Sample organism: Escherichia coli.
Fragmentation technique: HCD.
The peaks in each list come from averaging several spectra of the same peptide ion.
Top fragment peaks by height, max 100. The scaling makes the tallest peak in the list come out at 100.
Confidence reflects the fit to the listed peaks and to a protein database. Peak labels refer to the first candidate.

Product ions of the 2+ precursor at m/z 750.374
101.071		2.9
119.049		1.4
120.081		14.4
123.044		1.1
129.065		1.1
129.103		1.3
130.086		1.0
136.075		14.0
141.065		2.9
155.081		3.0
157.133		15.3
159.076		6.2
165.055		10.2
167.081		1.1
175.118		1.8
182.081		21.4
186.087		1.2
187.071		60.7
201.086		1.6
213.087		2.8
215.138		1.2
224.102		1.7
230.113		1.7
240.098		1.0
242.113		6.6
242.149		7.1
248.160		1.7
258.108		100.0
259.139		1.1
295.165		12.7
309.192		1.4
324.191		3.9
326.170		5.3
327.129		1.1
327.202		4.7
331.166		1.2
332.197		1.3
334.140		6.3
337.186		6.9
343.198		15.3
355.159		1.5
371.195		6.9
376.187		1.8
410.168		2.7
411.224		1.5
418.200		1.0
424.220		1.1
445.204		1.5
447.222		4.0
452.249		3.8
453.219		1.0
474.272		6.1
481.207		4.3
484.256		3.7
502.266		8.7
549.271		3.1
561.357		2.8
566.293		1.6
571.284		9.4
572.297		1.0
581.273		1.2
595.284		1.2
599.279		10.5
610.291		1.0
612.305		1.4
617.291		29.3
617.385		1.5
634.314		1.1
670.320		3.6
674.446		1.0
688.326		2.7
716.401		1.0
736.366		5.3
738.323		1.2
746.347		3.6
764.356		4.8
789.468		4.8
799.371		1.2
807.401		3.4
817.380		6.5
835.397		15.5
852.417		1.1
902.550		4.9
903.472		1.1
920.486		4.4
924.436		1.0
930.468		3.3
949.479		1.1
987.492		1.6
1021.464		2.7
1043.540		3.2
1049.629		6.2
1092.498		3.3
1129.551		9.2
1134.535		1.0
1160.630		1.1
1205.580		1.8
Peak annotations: 182.081 is y1, 295.165 is y2, 1129.551 is y10, 187.071 is b2, 258.108 is b3, 371.195 is b4, 612.305 is b7, 987.492 is b10, 1134.535 is b11, 1205.580 is b12, 610.291 is y5-H2O, 240.098 is b3-H2O, 159.076 is a2, 230.113 is a3, 343.198 is a4, 155.081 is internal-PG, 201.086 is internal-EA, 224.102 is internal-PGS-H2O, 242.113 is internal-PGS, 332.197 is internal-FAL, 334.140 is internal-DFA, 376.187 is internal-LFD, 410.168 is internal-FDF, 411.224 is internal-EAIP, 447.222 is internal-DFAL, 481.207 is internal-FDFA, 502.266 is internal-PGSLF, 617.291 is internal-PGSLFD, 120.081 is imm. F, 136.075 is imm. Y
Sequence: GEAIPGSLFDFALY, high
Molecular formula: C72H102N14O21
Share of listed intensity explained: 61%
Cleavages seen: 8 of 13
Organism: Escherichia coli
Order not fixed by the main ion series: G1-E2, P5-S7, L8-D10